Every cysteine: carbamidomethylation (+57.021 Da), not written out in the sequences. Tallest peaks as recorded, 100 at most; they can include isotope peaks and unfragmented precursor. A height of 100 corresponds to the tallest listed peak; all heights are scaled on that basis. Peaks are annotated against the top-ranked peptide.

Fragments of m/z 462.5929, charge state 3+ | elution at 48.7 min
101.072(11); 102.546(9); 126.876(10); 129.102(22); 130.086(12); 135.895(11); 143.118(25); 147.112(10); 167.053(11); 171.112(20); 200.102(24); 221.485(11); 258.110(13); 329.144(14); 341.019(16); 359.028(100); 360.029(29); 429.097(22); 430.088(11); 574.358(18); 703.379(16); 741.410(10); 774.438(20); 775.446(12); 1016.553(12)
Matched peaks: 147.112 y1, 574.358 y5, 774.438 y7, 1016.553 y9, 171.112 b2, 129.102 y1-H2O, 130.086 y1-NH3, 143.118 a2, 329.144 internal-AQE, 101.072 imm. Q, 775.446 y7 13C
Assignment: VAAQELAEADKIK - fairly high, 90%
Mods: none
Formula: C60H104N16O21
Matched intensity: 38%
Source protein: SPFH domain/Band 7 family (SP_2156, A0A0H2US83)
Residues whose order the peaks leave open: V1-A2, A3-Q4, E5-L6, A7-E8, A9-I12

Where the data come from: Taxon: Streptococcus pneumoniae TIGR4. Sample details: strain: TIGR4; material: purified 70S ribosome; genotype: wild type; extract: in-gel trypsin digest, three gel slices. Digestion of the proteins employed trypsin. Which instrument? Q Exactive HF.